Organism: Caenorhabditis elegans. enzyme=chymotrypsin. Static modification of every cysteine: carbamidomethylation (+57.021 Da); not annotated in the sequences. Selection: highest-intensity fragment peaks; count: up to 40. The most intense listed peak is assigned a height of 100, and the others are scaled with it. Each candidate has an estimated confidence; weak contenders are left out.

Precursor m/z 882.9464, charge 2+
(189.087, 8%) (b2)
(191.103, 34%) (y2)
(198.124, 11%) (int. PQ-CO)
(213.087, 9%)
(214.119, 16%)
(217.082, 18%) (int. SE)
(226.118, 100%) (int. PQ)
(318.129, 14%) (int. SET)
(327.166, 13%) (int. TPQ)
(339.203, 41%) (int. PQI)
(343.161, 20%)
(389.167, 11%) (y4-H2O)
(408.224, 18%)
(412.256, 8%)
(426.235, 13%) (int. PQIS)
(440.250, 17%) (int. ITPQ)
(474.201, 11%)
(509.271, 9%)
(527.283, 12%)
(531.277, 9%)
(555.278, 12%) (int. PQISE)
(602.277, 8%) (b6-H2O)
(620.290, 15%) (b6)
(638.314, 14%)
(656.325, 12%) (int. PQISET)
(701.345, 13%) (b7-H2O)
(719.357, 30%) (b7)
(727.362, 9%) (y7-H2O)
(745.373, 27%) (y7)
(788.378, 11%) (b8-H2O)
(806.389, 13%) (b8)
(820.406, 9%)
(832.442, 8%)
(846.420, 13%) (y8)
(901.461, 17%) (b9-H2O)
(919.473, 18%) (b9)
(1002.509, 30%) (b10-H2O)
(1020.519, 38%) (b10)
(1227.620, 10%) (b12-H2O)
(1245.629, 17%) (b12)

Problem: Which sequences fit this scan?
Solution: TSKSSEVSITPQISETA
Est. probability: 0.99
Could also be: -

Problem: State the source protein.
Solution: Synaptonemal complex protein 4 (syp-4, Q9N5K3), residues 289 to 305.

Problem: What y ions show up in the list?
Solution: y2, y7 and y8.